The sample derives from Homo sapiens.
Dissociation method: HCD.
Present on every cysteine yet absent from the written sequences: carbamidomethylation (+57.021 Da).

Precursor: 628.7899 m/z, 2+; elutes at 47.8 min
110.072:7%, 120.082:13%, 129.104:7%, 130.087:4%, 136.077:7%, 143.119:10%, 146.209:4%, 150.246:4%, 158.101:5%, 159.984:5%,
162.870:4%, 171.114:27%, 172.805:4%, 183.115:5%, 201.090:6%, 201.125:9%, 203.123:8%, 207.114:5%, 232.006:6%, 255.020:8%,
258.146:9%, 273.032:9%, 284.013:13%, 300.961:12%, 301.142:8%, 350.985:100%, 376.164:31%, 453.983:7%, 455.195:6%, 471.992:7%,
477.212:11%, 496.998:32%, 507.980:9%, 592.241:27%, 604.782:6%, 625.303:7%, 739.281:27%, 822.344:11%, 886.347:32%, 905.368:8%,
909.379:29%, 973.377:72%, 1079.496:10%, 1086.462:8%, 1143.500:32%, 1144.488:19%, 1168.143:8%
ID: LGLSFM(+15.99)DTHGY (prob. 99%)
PTMs: oxidation on M6 | Theoretical neutral mass: 1255.5543 Da | Matched intensity: 48% | Organism: Homo sapiens | Stretches of unproven order: L1-G2, H9-Y11
Ions assigned:
m/z 110.072: immonium H
m/z 120.082: immonium F
m/z 136.077: immonium Y
m/z 143.119: a2
m/z 171.114: b2
m/z 183.115: int. LS-H2O
m/z 201.125: int. LS
m/z 258.146: int. GLS
m/z 376.164: y3
m/z 477.212: y4
m/z 592.241: y5
m/z 739.281: y6
m/z 822.344: y7-CH4SO
m/z 886.347: y7
m/z 909.379: y8-CH4SO
m/z 973.377: y8
m/z 1086.462: y9